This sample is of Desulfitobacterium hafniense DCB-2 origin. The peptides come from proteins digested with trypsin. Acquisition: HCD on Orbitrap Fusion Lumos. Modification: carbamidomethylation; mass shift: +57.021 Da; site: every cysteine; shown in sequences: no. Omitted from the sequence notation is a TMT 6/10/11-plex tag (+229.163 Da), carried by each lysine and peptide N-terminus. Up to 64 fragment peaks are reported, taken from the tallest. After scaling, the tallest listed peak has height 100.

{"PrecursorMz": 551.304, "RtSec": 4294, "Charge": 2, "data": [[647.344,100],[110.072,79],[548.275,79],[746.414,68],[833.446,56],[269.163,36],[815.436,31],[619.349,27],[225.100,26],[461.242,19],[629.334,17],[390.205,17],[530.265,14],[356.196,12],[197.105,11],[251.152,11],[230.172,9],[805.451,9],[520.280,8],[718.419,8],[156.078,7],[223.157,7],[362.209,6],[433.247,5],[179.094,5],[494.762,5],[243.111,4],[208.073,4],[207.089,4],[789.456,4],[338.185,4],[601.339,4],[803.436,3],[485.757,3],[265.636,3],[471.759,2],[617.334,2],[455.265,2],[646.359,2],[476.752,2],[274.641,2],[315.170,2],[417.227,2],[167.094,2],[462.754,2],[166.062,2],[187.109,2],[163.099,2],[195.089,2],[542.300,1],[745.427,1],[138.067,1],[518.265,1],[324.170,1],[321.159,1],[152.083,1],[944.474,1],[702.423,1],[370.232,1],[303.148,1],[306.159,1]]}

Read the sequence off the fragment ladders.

For the precursor at m/z 551.304 in charge state 2+, the neutral mass is 1100.593 Da.

Series: y; read from: C-terminus; start: water plus a proton (19.018):
y2 269.163: +250.145 = a mass that would fit H + L/I
y3 356.196: +87.033 = S
y4 455.265: +99.069 = V
From: last y ion; to: whole peptide (MH+); difference: 646.34 = residues not identified by this step

The b series goes from the N-terminus, and its starting value is a proton (1.007):
b1 390.205: +389.198 = C(+57.02) with the terminal +229.16
b2 461.242: +71.037 = A
b3 548.275: +87.033 = S
b4 647.344: +99.069 = V
b5 746.414: +99.070 = V
b6 833.446: +87.032 = S
From the final b ion to the whole peptide (MH+ minus water): 250.14 = a mass that would fit H + L/I

The steps fix CASVVS<250.145>, where a mass stands for residues that they leave open.

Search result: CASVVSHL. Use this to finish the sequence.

250.145: HL, 250.143 by calculation
Calculated mass 1100.585 Da; observed 1100.593 Da.

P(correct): 0.99
Explained peaks: [(269.16, "y2"), (356.20, "y3"), (455.27, "y4"), (390.21, "b1"), (461.24, "b2"), (548.28, "b3"), (647.34, "b4"), (746.41, "b5"), (833.45, "b6"), (485.76, "b7 2+"), (251.15, "y2-H2O"), (338.19, "y3-H2O"), (530.27, "b3-H2O"), (629.33, "b4-H2O"), (815.44, "b6-H2O"), (476.75, "b7-H2O 2+"), (362.21, "a1"), (433.25, "a2"), (520.28, "a3"), (619.35, "a4"), (718.42, "a5"), (805.45, "a6"), (542.30, "prec-H2O 2+"), (187.11, "internal SV"), (197.11, "internal SH-CO"), (207.09, "internal SH-H2O"), (225.10, "internal SH"), (306.16, "internal VSH-H2O"), (324.17, "internal VSH"), (110.07, "imm(H)"), (230.17, "intact tag")]